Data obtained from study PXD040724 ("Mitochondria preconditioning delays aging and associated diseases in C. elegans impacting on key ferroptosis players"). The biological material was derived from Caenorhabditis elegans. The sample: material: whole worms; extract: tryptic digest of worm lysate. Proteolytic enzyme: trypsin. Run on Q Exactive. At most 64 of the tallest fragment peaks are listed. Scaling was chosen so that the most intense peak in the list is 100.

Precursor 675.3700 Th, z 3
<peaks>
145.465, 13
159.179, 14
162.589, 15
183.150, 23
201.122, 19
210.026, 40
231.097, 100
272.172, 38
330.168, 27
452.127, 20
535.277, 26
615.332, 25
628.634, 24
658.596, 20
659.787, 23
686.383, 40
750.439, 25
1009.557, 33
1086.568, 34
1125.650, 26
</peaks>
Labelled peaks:
mz,ion
231.10,b2
686.38,y6
272.17,y2
1086.57,y10
330.17,b3
535.28,y10-NH3^2
Ranking:
1) TEVPLLGDIGETLAELTPR (prob. 90%)
PTMs: none
Precursor mass error: +2.2 ppm
Share of listed intensity explained: 45%
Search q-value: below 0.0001
Neutral mass: 2023.088 Da
Residues whose order the peaks leave open: T1-E2, P4-I9, G10-L13, A14-T17, P18-R19